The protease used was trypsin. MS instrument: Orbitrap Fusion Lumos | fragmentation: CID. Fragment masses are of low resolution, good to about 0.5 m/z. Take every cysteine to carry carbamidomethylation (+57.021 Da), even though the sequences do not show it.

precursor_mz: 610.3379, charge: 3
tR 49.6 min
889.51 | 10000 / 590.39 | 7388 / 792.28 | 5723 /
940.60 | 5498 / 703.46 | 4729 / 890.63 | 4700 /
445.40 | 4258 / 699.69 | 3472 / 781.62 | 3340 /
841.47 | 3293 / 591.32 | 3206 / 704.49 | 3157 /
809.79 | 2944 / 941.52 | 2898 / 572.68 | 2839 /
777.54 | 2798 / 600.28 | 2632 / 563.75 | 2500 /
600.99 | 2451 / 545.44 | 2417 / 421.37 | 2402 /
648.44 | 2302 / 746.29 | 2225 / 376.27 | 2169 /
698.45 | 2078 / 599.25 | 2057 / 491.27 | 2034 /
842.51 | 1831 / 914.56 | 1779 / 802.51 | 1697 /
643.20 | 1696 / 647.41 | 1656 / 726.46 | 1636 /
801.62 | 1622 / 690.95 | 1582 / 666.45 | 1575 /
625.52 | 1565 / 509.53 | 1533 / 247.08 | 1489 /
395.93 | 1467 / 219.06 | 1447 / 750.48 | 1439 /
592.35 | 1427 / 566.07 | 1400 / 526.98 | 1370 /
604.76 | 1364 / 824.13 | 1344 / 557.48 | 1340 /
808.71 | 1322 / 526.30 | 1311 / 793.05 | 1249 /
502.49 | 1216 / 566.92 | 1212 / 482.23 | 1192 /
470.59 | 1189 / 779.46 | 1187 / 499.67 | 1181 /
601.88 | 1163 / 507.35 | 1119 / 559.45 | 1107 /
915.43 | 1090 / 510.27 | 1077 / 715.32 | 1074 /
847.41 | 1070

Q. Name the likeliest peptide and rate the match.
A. DMGKLPQAVWIVDTKK
Confidence in the match: confident
Alternatives: none

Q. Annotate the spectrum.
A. 247.08 [b2]; 376.27 [y3]; 421.37 [b8^2+]; 445.40 [y7^2+]; 491.27 [y4]; 563.75 [b10^2+]; 590.39 [y5]; 591.32 [y5 13C]; 643.20 [y11^2+]; 699.69 [y12^2+]; 703.46 [y6]; 792.28 [y14^2+]; 841.47 [b8]; 842.51 [b8 13C]; 889.51 [y7]; 890.63 [y7 13C]; 940.60 [b9]; 941.52 [b9 13C]

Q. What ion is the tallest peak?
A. The peak at m/z 889.51 comes from y7, that is, the last 7 residues (WIVDTKK), charge 1+.

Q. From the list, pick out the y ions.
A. y3, y4, y5, y6, y7, y11, y12 and y14.